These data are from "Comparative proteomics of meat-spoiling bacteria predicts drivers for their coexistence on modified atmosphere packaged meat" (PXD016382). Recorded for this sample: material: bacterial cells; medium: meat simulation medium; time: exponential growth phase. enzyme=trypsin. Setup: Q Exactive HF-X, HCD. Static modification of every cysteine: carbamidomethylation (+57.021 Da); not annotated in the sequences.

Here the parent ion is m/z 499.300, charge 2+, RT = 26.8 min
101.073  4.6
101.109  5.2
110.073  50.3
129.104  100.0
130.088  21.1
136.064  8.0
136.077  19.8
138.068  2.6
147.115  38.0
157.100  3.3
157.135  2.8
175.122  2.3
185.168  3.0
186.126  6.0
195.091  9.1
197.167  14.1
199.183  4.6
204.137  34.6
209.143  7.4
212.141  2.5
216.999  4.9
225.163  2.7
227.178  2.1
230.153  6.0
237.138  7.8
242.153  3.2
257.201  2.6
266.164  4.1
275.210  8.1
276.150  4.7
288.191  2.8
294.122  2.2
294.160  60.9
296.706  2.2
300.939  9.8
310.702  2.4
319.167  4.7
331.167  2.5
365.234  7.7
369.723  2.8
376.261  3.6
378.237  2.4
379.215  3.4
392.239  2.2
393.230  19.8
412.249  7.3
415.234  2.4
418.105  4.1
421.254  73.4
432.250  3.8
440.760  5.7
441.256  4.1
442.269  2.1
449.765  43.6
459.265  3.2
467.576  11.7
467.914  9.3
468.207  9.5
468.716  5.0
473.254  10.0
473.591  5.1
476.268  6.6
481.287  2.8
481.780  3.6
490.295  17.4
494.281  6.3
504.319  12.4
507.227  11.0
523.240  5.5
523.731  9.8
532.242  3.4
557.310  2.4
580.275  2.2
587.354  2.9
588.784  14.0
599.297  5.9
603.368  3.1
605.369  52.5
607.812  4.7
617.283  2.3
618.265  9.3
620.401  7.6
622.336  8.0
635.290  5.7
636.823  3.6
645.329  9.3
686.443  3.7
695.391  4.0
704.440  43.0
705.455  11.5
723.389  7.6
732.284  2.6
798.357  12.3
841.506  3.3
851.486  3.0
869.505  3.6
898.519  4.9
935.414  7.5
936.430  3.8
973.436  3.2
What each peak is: 147.115 = y1 +K, 275.210 = y2 +K, 376.261 = y3 +T, 504.319 = y5 +GA, 605.369 = y6 +T, 704.440 = y7 +V, 841.506 = y8 +H, 421.254 = y8(2+), 898.519 = y9 +G, 449.765 = y9(2+), 157.100 = b2 +VG, 294.160 = b3 +H, 393.230 = b4 +V, 494.281 = b5 +T, 622.336 = b7 +GA, 723.389 = b8 +T, 851.486 = b9 +K, 130.088 = y1-17, 257.201 = y2-18, 587.354 = y6-18, 412.249 = y8-18(2+), 440.760 = y9-18(2+), 441.256 = y9-17(2+), 476.268 = b5-18, 129.104 = a2, 266.164 = a3, 365.234 = a4, 695.391 = a8, 490.295 = prec-18(2+), 195.091 = int. GH, 209.143 = int. HV-28, 212.141 = int. TK-18, 230.153 = int. TK, 237.138 = int. HV, 331.167 = int. TGAT, 101.109 = immonium K, 110.073 = immonium H
Rank 1: VGHVTGATKK - 0.99
Modifications: none
Formula: C43H76N14O13
Theoretical neutral mass: 996.5716 Da
Species: Carnobacterium maltaromaticum
Termini: one end was not made by the enzyme
Order taken from the database: G6-A7